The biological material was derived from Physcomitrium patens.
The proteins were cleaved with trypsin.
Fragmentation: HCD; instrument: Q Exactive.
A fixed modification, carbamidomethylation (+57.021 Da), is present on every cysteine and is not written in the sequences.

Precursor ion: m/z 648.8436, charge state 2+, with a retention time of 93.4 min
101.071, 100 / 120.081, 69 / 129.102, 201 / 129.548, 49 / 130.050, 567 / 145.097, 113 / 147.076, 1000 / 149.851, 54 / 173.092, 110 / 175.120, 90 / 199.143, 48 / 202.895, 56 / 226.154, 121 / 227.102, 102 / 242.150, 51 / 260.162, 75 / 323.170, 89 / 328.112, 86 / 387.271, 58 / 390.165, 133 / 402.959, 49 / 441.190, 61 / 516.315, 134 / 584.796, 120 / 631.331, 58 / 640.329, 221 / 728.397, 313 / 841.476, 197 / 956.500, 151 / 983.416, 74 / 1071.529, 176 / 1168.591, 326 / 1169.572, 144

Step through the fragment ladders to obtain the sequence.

At charge 2+, a precursor m/z of 648.8436 gives a neutral mass of 1295.673 Da.

The y ladder begins at 19.018 (water plus a proton) and is read from the C-terminus:
y1 175.120: +156.102 = R
y3 387.271: +212.151 = a gap that may be L/I + V (this step gives no order)
y4 516.315: +129.044 = E
y5 631.331: +115.016 = D
y6 728.397: +97.066 = P
y7 841.476: +113.079 = L/I
y8 956.500: +115.024 = D
y9 1071.529: +115.029 = D
y10 1168.591: +97.062 = P
Difference between MH+ and the last y ion: 128.09 = K

Putting the steps together: KPDDLPDE{212.151}R. This is not a full sequence. L stands for leucine or isoleucine, which have the same mass.

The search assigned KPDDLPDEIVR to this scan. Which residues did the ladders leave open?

212.151: IV, 212.152 by calculation
Calculated mass 1295.672 Da; observed 1295.673 Da.

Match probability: 99%
Assigned peaks:
  175.12 y1
  387.27 y3
  516.32 y4
  631.33 y5
  728.40 y6
  841.48 y7
  956.50 y8
  1071.53 y9
  1168.59 y10
  584.80 y10++
  226.15 b2
  323.17 b3-H2O
  640.33 precursor-NH3++
  328.11 int PDD